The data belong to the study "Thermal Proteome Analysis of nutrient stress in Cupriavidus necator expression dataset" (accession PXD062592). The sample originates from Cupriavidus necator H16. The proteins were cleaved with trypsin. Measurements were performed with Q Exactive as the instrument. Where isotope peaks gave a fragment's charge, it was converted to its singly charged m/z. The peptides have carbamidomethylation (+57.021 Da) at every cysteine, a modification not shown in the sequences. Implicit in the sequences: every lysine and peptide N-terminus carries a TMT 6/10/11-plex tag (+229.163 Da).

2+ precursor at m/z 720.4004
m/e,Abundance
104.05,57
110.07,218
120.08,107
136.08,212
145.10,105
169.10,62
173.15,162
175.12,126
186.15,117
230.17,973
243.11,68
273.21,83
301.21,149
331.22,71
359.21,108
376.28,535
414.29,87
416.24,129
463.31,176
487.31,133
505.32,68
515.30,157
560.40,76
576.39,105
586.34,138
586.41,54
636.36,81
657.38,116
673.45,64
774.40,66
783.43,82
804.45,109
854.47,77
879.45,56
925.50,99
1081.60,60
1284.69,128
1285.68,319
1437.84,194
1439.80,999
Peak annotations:
m/z 376.28: y1
m/z 505.32: y2
m/z 636.36: y3
m/z 783.43: y4
m/z 854.47: y5
m/z 925.50: y6
m/z 1081.60: y8
m/z 359.21: b1
m/z 416.24: b2
m/z 515.30: b3
m/z 586.34: b4
m/z 657.38: b5
m/z 804.45: b6
m/z 331.22: a1
m/z 487.31: a3
m/z 1439.80: precursor
m/z 104.05: M immonium
m/z 120.08: F immonium
m/z 230.17: tag ion
Sequences that fit: {"EGVAAFMEK": "99%"}
Modified residues: only the fixed ones; Chemical formula: C59[13C]8H108N12[15N]2O18S; Precursor mass error: -2.3 ppm; Explained intensity: 61%; Backbone bonds with an ion: 8 of 8; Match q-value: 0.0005; Organism: Cupriavidus necator; Residues the ladder does not order: none